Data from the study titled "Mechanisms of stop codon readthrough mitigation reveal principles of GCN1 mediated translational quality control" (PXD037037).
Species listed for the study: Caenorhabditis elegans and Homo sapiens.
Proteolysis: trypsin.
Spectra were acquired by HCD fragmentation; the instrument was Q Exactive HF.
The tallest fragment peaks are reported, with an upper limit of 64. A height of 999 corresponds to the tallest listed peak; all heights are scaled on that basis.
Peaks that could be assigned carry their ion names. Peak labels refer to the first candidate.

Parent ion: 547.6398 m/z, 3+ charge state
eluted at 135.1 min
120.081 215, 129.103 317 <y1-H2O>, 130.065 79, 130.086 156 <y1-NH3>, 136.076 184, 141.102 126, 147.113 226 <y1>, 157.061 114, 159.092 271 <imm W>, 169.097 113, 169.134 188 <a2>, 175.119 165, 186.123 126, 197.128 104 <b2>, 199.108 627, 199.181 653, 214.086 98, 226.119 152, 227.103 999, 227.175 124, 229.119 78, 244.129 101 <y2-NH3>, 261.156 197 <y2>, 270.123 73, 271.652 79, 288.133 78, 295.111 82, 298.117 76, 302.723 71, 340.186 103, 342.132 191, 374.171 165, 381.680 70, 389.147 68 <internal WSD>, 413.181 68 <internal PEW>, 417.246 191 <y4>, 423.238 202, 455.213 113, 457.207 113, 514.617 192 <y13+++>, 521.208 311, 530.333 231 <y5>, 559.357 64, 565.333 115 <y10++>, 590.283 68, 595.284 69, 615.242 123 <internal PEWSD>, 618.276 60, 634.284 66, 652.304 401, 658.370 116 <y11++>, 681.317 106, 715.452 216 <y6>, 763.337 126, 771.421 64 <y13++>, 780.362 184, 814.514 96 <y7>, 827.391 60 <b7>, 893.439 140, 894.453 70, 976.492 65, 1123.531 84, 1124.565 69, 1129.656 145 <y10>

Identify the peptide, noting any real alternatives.
VPEWSDLVK[Carbamidomethyl]LGVNK [0.90]